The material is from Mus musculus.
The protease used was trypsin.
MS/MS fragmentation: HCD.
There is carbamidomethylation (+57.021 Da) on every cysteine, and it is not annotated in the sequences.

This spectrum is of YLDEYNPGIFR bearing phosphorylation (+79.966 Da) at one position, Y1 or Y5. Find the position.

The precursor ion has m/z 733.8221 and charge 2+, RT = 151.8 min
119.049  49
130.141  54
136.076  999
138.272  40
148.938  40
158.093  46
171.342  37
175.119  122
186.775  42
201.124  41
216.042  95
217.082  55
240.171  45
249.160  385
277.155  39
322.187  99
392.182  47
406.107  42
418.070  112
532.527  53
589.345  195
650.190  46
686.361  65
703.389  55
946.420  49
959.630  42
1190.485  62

The observation of b3 at 392.182, y7 at 946.420 and y9 at 1190.485 is consistent with Y5 and inconsistent with Y1. The modification is on Y5: YLDEY(+79.97)NPGIFR.

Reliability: 0.99
Marked peaks: y1 +R at 175.119, y2 +F at 322.187, y5 +PGI at 589.345, y6 +N at 703.389, y7 +Y(+79.97) at 946.420, y9 +DE at 1190.485, b2 +YL at 277.155, b3 +D at 392.182, y1-NH3 at 158.093, y6-NH3 at 686.361, a2 at 249.160, immonium Y at 136.076, immonium Y(ph) at 216.042